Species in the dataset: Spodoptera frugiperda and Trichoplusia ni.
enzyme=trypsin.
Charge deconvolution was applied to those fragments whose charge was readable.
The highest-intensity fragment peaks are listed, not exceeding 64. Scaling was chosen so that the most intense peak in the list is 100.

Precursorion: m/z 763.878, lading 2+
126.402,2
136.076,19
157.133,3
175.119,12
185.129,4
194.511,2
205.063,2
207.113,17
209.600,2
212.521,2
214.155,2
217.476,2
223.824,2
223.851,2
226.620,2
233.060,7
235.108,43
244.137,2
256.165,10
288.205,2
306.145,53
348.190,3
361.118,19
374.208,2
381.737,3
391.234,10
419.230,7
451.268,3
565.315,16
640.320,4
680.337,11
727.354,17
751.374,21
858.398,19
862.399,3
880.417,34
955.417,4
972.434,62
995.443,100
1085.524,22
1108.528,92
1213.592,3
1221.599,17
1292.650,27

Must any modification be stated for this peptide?
The answer is no.

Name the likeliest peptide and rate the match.
YAALLDEADNYIR (0.99)

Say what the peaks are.
y1 = 175.119, y2 = 288.205, y3 = 451.268, y4 = 565.315, y5 = 680.337, y6 = 751.374, y7 = 880.417, y8 = 995.443, y9 = 1108.528, y11 = 1292.650, b2 = 235.108, b3 = 306.145, b4 = 419.230, y7-H2O = 862.399, a2 = 207.113, a4 = 391.234, internal-AL-CO = 157.133, internal-AL = 185.129, internal-AAL = 256.165, imm. Y = 136.076